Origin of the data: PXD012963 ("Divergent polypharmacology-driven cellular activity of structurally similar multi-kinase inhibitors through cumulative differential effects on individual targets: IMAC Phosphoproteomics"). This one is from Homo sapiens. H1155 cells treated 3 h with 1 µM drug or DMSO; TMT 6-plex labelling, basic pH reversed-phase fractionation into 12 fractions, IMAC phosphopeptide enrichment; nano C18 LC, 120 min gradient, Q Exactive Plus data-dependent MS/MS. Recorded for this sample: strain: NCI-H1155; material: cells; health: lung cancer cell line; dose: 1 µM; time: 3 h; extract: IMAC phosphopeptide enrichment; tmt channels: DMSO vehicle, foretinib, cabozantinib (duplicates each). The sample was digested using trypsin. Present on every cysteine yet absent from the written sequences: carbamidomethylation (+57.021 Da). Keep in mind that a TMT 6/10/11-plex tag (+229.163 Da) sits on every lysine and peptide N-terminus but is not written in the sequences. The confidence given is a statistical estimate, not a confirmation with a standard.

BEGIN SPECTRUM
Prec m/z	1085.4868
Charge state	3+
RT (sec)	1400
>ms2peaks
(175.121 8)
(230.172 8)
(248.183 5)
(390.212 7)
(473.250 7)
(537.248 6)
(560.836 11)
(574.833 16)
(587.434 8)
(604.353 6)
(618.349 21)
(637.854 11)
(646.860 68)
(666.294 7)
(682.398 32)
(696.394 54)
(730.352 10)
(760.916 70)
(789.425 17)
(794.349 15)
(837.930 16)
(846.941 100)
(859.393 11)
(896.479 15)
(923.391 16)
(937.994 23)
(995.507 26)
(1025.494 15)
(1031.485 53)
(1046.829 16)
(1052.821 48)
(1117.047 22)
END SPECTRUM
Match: KLSSNCSGVEGDVT(+79.97)DEDEGAEM(+15.99)SQR - 99%
Share of listed intensity explained: 78% | Source protein: Inactive phospholipase C-like protein 2 (PLCL2, Q9UPR0) | Location: 571-595 | Measured neutral mass: 3253.439 Da | Order taken from the database: L2-C6, T14-D17, G19-A20, S23-Q24
Explained peaks: 175.121 [y1], 230.172 [cleaved tag], 390.212 [y3], 473.250 [y4-CH4SO], 537.248 [y4], 574.833 [b6++], 587.434 [b1], 618.349 [b7++], 637.854 [b8-H2O++], 646.860 [b8++], 666.294 [y5], 696.394 [b9++], 730.352 [y7-CH4SO], 760.916 [b10++], 789.425 [b11++], 794.349 [y7], 837.930 [b12-H2O++], 846.941 [b12++], 859.393 [y8-CH4SO], 896.479 [b13++], 923.391 [y8], 937.994 [b14-H3PO4++], 995.507 [b15-H3PO4++], 1052.821 [precursor-H3PO4+++]